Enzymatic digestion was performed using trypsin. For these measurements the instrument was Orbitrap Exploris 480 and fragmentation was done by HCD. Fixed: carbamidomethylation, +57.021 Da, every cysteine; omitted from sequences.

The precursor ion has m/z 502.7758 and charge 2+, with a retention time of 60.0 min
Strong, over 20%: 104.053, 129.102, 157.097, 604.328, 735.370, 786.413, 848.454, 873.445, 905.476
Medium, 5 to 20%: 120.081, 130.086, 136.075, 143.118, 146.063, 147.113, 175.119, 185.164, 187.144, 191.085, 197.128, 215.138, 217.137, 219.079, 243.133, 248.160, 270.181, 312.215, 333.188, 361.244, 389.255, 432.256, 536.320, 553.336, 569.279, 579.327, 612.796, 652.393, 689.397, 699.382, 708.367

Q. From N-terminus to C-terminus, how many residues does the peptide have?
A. Peptide length = 9 residues.

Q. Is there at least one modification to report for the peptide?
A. No.

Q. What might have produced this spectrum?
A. VGLMNELTK
Estimated probability: 99%

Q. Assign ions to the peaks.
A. 147.113 y1, 248.160 y2, 361.244 y3, 604.328 y5, 735.370 y6, 848.454 y7, 905.476 y8, 157.097 b2, 270.181 b3, 130.086 y1-NH3, 129.102 a2, 187.144 int. LT-CO, 197.128 int. LT-H2O, 215.138 int. LT, 243.133 int. EL, 104.053 immonium M
Likely also present: MSSYFLTR/2 at m/z 502.75, with 175.119 y1, 219.079 b2, 536.320 y4, 699.382 y5, 786.413 y6, 873.445 y7